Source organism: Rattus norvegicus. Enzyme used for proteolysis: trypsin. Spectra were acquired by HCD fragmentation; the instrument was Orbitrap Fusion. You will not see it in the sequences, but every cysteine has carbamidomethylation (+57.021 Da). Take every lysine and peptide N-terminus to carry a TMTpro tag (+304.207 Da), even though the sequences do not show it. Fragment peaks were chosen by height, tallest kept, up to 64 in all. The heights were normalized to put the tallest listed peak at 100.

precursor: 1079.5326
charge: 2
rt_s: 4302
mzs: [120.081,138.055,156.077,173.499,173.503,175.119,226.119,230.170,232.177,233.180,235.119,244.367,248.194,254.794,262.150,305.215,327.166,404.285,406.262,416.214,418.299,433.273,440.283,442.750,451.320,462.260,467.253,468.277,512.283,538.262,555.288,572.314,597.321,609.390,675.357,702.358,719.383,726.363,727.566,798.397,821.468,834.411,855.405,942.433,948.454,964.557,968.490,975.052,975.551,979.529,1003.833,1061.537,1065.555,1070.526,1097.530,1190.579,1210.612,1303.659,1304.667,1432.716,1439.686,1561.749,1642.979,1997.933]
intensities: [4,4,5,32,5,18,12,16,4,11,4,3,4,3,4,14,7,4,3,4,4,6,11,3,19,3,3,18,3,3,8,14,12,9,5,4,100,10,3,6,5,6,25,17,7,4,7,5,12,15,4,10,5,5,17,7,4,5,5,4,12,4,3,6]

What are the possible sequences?
* YEEELEINDFPQTAR, very strong

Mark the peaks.
y1 175.119 | y5 572.314 | y6 719.383 | y7 834.411 | y8 948.454 | y9 1061.537 | y10 1190.579 | y11 1303.659 | y12 1432.716 | y13 1561.749 | b1 468.277 | b2 597.321 | b3 726.363 | b4 855.405 | b5 968.490 | b6 1097.530 | b7 1210.612 | b9 1439.686 | y5-17 555.288 | y6-17 702.358 | a1 440.283 | parent-18^2 1070.526 | int. PQ 226.119 | int. PQT 327.166 | imm F 120.081 | intact tag 305.215 | y11 M+1 1304.667

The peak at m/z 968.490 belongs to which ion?
That peak, m/z 968.490, is b5: the first 5 residues (YEEEL), charge 1+.

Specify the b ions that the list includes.
b1, b2, b3, b4, b5, b6, b7 and b9.